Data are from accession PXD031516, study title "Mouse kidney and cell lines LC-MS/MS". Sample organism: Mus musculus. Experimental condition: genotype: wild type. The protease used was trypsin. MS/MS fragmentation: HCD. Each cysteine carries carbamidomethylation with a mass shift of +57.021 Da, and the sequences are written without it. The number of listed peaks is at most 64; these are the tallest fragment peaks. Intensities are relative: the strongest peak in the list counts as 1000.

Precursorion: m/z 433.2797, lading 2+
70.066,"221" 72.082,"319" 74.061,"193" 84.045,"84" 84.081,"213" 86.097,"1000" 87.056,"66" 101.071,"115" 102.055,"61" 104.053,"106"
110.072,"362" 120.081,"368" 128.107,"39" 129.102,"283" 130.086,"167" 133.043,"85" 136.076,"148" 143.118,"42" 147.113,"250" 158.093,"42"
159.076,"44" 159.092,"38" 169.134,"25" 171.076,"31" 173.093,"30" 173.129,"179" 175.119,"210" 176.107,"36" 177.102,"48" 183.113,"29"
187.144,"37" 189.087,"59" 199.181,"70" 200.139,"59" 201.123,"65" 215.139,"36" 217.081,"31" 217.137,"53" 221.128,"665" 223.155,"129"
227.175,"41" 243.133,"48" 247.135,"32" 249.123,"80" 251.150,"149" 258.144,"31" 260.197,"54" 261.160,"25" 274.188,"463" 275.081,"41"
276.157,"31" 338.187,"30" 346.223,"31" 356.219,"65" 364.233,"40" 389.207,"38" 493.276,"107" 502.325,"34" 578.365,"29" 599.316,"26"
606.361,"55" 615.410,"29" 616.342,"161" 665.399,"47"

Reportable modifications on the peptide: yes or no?
Nope.

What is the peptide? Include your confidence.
{"HLIELLK": 0.98}

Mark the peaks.
84.045 [imm. E-H2O]; 84.081 [imm. K-NH3]; 86.097 [imm. L/I]; 102.055 [imm. E]; 110.072 [imm. H]; 129.102 [y(1)-H2O]; 130.086 [y(1)-NH3]; 147.113 [y(1)]; 223.155 [a(2)]; 251.150 [b(2)]; 260.197 [y(2)]; 346.223 [b(3)-H2O]; 356.219 [internal LIE]; 364.233 [b(3)]; 493.276 [b(4)]; 502.325 [y(4)]; 578.365 [a(5)]; 606.361 [b(5)]; 615.410 [y(5)]

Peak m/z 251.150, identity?
The identity of the m/z 251.150 peak is b(2): the first 2 residues (HL), charge 1+.